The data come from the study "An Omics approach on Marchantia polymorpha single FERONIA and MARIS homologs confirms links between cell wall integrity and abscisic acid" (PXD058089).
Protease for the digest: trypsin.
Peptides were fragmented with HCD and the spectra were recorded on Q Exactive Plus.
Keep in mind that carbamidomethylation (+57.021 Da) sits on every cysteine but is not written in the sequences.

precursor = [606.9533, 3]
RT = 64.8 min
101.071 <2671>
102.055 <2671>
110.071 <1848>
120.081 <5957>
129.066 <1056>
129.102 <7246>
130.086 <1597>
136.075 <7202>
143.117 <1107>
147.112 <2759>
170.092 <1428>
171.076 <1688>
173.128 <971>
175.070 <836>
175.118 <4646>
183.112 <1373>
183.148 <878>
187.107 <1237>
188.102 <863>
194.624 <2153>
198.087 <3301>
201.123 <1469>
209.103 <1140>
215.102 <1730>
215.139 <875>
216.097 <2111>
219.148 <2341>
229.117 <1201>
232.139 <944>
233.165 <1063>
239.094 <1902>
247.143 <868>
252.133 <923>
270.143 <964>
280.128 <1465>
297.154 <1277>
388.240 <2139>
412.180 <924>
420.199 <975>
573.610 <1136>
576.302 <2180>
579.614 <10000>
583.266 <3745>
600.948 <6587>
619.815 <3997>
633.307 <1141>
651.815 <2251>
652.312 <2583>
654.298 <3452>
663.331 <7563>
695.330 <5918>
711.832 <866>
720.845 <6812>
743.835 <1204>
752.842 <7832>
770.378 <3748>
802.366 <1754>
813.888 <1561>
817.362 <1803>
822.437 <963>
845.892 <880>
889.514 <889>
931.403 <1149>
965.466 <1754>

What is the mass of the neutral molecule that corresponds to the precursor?
(m/z − 1.00728) × 3 = 1817.838 Da.

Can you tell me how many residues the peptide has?
Length: 16 residues.

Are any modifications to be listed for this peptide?
Yes, it has oxidation on M8.

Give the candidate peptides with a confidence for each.
QSVDSSSM(ox)AFLFDGRR, 99%

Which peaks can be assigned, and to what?
175.12	y1 +R
388.24	y3 +GR
194.62	y3++
651.82	y11++
695.33	y12++ +S
752.84	y13++ +D
845.89	y15++ +SV
216.10	b2 +QS
633.31	y5-NH3
619.82	y11-CH4SO++
663.33	y12-CH4SO++
720.85	y13-CH4SO++
743.84	y13-H2O++
198.09	b2-H2O
297.15	b3-H2O
412.18	b4-H2O
101.07	a1
188.10	a2
600.95	precursor-H2O+++
120.08	imm(F)
652.31	y11++ isotope

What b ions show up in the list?
b2.

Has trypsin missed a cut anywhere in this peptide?
Total missed: 1 (after R15).

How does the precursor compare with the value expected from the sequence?
That is an error of +0.8 ppm, since the calculated m/z is 606.9528.